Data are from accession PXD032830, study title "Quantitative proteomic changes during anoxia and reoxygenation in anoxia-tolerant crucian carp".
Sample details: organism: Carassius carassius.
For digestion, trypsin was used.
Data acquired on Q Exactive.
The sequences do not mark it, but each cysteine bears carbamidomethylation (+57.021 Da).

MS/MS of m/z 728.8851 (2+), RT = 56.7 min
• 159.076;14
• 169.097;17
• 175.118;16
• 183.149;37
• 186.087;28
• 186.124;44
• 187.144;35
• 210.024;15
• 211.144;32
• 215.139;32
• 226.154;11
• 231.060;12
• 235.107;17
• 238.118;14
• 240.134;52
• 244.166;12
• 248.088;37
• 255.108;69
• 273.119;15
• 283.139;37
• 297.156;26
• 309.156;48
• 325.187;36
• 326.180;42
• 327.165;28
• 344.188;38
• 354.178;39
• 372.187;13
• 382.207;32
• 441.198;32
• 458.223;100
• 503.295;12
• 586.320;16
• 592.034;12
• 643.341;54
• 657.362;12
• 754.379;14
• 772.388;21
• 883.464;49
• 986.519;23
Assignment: GGASVVTLEGKPLND
Match probability: 0.99
PTMs: none
Formula: C62H105N17O23
Theoretical neutral mass: 1455.7569 Da
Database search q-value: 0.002
Peptide ends: one end was not made by the enzyme
Peak identities:
| m/z | ion |
|---|---|
| 186.087 | b3 |
| 231.060 | y2-NH3 |
| 248.088 | y2 |
| 255.108 | b4-H2O |
| 273.119 | b4 |
| 325.187 | internal PLN |
| 354.178 | b5-H2O |
| 372.187 | b5 |
| 441.198 | y4-NH3 |
| 458.223 | y4 |
| 586.320 | y5 |
| 643.341 | y6 |
| 754.379 | y7-H2O |
| 772.388 | y7 |
| 986.519 | y9 |